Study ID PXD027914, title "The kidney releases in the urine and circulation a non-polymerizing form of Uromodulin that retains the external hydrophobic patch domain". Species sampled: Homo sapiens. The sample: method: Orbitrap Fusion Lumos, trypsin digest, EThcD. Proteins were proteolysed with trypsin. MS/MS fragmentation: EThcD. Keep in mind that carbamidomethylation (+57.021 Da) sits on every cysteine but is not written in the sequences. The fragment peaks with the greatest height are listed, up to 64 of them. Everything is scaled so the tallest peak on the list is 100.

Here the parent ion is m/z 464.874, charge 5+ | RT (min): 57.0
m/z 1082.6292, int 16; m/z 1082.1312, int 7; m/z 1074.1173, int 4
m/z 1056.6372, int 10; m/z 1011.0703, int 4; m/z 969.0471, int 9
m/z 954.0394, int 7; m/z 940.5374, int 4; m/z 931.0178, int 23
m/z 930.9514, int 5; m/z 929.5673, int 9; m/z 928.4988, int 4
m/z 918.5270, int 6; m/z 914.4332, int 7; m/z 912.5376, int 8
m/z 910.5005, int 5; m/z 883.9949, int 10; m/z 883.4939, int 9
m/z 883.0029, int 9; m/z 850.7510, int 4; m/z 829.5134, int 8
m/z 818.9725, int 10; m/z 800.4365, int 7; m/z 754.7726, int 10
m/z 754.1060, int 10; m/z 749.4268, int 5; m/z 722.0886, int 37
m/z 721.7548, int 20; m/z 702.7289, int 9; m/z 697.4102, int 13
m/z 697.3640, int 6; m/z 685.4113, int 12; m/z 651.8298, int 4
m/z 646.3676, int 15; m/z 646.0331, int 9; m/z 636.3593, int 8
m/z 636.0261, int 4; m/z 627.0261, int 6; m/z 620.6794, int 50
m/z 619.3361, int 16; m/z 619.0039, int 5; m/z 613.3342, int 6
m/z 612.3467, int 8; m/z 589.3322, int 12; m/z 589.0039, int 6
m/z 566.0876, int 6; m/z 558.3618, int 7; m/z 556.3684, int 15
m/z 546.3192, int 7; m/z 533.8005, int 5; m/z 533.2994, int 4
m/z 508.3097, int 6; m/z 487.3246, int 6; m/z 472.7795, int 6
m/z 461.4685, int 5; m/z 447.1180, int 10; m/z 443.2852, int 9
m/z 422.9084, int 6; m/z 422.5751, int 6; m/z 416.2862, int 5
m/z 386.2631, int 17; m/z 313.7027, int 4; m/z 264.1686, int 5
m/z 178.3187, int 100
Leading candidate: VVTVAALGTNISIHKDEIGKVR, 99%
Modifications: none
Explained intensity: 48%
Cleavages seen: 15 of 21
Protein: IgGFc-binding protein (FCGBP, Q9Y6R7)
Organism: Homo sapiens
Observed mass: 2319.334 Da
Identified fragments:
722.0886,c21^3+ M+1
721.7548,c21^3+
386.2631,z3
1082.6292,c21^2+ M+1
556.3684,z5
646.3676,c19^3+ M+1
697.4102,c14^2+
589.3322,c17^3+
685.4113,z6
883.9949,c17^2+ M+1
1056.6372,c11
818.9725,c16^2+
646.0331,c19^3+
702.7289,z20^3+
443.2852,z4
883.4939,c17^2+
612.3467,z17^3+
829.5134,c9
636.3593,z18^3+ M+1
800.4365,z7
546.3192,c16^3+
558.3618,c6
1082.1312,c21^2+
472.7795,y8^2+
487.3246,c5
422.9084,z11^3+ M+1
422.5751,z11^3+
627.0261,c18^3+
533.8005,z9^2+ M+1
416.2862,c4
461.4685,parent-NH3^5+
533.2994,z9^2+
1011.0703,y19^2+
636.0261,z18^3+